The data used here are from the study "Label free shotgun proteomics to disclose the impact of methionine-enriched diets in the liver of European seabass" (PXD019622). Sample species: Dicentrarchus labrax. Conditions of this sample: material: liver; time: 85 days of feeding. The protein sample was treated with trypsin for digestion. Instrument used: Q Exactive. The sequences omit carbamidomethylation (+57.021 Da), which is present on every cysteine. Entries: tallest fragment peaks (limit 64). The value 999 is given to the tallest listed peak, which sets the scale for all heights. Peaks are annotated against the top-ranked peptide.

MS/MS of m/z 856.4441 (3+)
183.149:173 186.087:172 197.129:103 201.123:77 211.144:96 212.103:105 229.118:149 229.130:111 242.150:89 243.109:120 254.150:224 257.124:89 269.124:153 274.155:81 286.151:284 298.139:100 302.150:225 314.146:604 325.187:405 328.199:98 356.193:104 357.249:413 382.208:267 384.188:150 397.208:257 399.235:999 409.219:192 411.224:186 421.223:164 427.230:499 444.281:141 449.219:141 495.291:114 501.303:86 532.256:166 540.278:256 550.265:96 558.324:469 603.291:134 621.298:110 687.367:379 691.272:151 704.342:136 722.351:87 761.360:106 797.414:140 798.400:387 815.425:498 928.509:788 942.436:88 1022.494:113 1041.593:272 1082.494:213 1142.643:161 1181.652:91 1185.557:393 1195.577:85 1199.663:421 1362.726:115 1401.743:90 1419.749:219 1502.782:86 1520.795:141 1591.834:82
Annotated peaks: 357.25 = y3 | 444.28 = y4 | 501.30 = y5 | 558.32 = y6 | 687.37 = y7 | 815.43 = y8 | 928.51 = y9 | 1041.59 = y10 | 1142.64 = y11 | 1199.66 = y12 | 1362.73 = y13 | 1419.75 = y14 | 1520.80 = y15 | 1591.83 = y16 | 186.09 = b3 | 257.12 = b4 | 314.15 = b5 | 427.23 = b6 | 242.15 = y5-H2O 2+ | 797.41 = y8-H2O | 798.40 = y8-NH3 | 1181.65 = y12-H2O | 1401.74 = y14-H2O | 1502.78 = y15-H2O | 409.22 = b6-H2O | 229.13 = a4 | 286.15 = a5 | 399.24 = a6 | 183.15 = internal IP-CO | 211.14 = internal IP | 243.11 = internal GGAG | 302.15 = internal PGF | 325.19 = internal GIPG | 449.22 = internal PGFF | 550.27 = internal PGFFT | 621.30 = internal PGFFTA
Peptide candidates:
#1 AGGAGIPGFFTATGYGTLIQEGGSPIK [99%]
Modified residues: none; Molecular formula: C117H179N29O36; Intensity explained: 69%; Bonds covered: 18 of 26; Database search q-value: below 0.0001; Protein match: Succinyl-CoA:3-ketoacid-coenzyme A transferase (oxct1a, A0A8C4H571); Protein positions: 159-185; Neutral mass: 2566.310 Da